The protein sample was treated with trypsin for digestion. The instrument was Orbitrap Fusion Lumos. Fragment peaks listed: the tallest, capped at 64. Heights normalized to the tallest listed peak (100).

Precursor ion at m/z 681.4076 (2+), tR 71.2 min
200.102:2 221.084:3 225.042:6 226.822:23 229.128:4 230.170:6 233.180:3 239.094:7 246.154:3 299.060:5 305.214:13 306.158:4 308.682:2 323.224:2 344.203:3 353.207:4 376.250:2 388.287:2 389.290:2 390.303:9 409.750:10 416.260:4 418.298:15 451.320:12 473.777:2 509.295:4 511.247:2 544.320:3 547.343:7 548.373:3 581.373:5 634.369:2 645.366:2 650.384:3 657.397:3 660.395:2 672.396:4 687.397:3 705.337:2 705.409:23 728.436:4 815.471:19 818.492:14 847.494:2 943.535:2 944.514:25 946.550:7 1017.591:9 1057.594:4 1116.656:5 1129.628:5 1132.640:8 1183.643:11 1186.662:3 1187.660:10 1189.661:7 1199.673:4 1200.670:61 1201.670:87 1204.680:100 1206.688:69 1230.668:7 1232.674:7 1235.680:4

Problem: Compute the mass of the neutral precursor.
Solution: A neutral mass of 1360.801 Da follows from (m/z − 1.00728) × 2.

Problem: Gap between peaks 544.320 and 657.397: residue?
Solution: Observed 113.077, residue mass 113.084, matched to leucine or isoleucine (L/I).

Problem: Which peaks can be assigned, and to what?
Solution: 246.15 y2 | 416.26 y4 | 544.32 y5 | 657.40 y6 | 728.44 y7 | 815.47 y8 | 944.51 y9 | 418.30 b1 | 547.34 b2 | 634.37 b3 | 705.41 b4 | 818.49 b5 | 946.55 b6 | 1017.59 b7 | 1116.66 b8 | 229.13 y2-NH3 | 687.40 b4-H2O | 390.30 a1 | 672.40 precursor-H2O^2 | 305.21 cleaved tag

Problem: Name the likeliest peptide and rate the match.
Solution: (+304.21)-IQ(+0.98)SAIQAVAR [high]

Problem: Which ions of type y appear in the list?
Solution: y2, y4, y5, y6, y7, y8 and y9.

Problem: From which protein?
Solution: Small ribosomal subunit protein uS4A (rpsD1, Q6MJ35), residues 157 to 166.

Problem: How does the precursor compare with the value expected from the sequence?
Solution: The m/z should be 681.4072 in theory, so the error is +0.5 ppm.

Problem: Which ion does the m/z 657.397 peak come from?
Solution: What appears at m/z 657.397 is y6, namely the last 6 residues (IQAVAR), charge 1+.